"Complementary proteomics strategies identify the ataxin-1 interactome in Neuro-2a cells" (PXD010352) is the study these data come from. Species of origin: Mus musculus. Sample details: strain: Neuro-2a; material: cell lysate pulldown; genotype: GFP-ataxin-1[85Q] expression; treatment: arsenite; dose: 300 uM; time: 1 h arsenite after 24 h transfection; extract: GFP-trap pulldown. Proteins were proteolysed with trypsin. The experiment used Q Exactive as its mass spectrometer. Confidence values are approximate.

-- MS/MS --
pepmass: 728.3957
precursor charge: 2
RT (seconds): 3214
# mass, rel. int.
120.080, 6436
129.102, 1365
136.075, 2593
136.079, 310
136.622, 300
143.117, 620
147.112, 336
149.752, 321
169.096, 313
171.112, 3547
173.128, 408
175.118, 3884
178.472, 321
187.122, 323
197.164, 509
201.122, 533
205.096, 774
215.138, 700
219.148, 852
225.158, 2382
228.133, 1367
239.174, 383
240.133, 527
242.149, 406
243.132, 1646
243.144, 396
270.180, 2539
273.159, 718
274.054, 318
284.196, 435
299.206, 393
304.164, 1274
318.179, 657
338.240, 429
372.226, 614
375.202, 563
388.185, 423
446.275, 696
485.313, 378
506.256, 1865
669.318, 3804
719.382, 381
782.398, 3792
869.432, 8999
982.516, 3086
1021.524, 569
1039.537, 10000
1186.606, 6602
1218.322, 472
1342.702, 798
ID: LGVFGLSLYTTER (prob. 99%)
Formula: C67H106N16O20 | Calculated monoisotopic mass: 1454.7769 Da | Mass error: -0.1 ppm | Matched intensity: 78% | Backbone bonds with an ion: 10 of 12 | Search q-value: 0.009 | Observed mass: 1454.777 Da | Termini: one end was not made by the enzyme | Residues whose order the peaks leave open: T10-E12
Peak labels: y9 1039.54; y7 869.43; y10 1186.61; imm F 120.08; y1 175.12; y5 669.32; y6 782.40; b2 171.11; y8 982.52; imm Y 136.08; b3 270.18; y4 506.26; internal-GVF 304.16; y12 1342.70; internal-FG 205.10; internal-FGL 318.18; a2 143.12; y9-H2O 1021.52; internal-LS 201.12; y3-NH3 388.19; internal-LS-CO 173.13; p-H2O²⁺ 719.38